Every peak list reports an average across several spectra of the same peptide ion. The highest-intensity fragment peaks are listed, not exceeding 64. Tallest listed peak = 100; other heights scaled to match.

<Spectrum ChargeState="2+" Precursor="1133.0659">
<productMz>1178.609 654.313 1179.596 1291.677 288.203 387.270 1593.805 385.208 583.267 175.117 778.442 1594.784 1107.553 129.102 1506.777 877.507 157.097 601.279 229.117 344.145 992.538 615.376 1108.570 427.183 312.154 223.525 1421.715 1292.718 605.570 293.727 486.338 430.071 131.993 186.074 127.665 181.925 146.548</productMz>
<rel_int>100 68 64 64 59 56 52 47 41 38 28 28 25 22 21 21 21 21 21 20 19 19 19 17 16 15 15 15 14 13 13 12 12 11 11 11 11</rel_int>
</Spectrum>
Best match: (+43.01)-LDLDTASSQLADDVYEVVLR - 99%
Molecular formula: C97H157N25O37
Bonds covered: 16 of 19
Species: Escherichia coli
Peak assignments: 129.102 [a1], 157.097 [b1], 175.117 [y1], 229.117 [internal DL], 288.203 [y2], 344.145 [internal DLD], 385.208 [b3], 387.270 [y3], 486.338 [y4], 583.267 [b5-H2O], 601.279 [b5], 615.376 [y5], 654.313 [b6-H2O], 778.442 [y6], 877.507 [y7], 992.538 [y8], 1107.553 [y9], 1108.570 [y9 M+1], 1178.609 [y10], 1179.596 [y10 M+1], 1291.677 [y11], 1506.777 [y13], 1593.805 [y14], 1594.784 [y14 M+1]

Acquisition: The sample under study is from Escherichia coli. Precursor fragmentation: HCD.